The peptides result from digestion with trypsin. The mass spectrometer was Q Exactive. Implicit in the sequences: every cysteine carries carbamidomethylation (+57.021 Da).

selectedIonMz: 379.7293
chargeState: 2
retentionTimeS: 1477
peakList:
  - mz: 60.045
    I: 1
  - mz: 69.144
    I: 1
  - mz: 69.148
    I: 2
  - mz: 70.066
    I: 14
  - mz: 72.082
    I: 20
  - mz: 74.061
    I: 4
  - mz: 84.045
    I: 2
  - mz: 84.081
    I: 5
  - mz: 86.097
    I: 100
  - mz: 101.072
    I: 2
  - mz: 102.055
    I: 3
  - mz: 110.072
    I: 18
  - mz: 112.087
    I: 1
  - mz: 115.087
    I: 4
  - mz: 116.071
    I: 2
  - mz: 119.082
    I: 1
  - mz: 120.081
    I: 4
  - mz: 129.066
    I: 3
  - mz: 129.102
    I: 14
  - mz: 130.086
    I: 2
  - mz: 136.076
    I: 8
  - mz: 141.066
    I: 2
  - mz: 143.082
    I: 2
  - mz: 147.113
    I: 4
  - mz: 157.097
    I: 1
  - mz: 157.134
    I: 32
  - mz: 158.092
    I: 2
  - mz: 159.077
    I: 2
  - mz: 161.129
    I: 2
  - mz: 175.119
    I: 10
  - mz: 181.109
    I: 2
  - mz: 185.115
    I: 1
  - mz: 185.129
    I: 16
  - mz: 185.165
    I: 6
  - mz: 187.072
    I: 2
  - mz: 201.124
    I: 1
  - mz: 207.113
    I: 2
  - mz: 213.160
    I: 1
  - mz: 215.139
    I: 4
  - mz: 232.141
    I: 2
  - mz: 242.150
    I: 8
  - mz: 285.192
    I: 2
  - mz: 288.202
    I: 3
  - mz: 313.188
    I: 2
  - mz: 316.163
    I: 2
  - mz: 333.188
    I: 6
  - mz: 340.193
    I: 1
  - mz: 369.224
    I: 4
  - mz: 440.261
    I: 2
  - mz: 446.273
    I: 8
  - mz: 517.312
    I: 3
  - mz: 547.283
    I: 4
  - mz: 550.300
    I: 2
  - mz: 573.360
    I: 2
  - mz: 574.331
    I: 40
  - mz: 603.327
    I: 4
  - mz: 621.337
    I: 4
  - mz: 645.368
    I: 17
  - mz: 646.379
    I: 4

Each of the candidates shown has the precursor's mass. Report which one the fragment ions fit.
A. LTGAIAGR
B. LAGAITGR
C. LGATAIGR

B.

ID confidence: confident
Interpreted peaks:
Imm-T: 74.061
Imm-L/I: 86.097
internal AG-CO: 101.072
Imm-R-NH3: 112.087
internal AG: 129.066
internal TG-H2O: 141.066
a_2: 157.134
y_1-NH3: 158.092
internal TG: 159.077
y_1: 175.119
b_2: 185.129
internal IT: 215.139
y_2: 232.141
b_3: 242.150
a_4: 285.192
b_4: 313.188
y_3-NH3: 316.163
y_3: 333.188
y_4: 446.273
y_5: 517.312
y_6: 574.331
y_7: 645.368